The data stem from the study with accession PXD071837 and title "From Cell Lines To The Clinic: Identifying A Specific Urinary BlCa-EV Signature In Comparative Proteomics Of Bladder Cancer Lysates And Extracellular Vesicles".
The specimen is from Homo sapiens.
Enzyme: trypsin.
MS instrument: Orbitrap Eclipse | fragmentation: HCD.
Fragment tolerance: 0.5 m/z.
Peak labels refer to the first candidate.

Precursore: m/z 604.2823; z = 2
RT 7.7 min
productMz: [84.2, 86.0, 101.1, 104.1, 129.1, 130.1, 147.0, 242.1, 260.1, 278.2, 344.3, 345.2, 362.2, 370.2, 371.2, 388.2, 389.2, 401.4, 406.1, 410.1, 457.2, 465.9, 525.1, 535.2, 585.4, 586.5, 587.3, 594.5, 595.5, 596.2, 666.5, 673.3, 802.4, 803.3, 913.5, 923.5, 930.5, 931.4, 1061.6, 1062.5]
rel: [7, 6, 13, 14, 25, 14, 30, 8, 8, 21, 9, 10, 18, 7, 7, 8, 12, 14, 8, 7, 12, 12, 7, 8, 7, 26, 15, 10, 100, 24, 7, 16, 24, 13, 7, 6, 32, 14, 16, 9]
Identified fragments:
ion	m/z
a(1)	101.1
M immonium	104.1
y(1)-18	129.1
y(1)	147.0
y(2)-18	260.1
y(2)	278.2
y(3)-18	388.2
b(7)^2+	465.9
y(4)	535.2
prec-18^2+	595.5
y(5)	666.5
b(5)	673.3
b(6)	802.4
b(6) M+1	803.3
b(7)-17	913.5
y(7)	923.5
b(7)	930.5
b(7) M+1	931.4
b(8) or y(8)-18	1061.6
Ranking:
* QREQMEQMK (prob. 99%)
Modifications: none
Chemical formula: C47H82N16O17S2
Precursor error: +1.3 ppm
Share of listed intensity explained: 61%
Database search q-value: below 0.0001
Observed mass: 1206.550 Da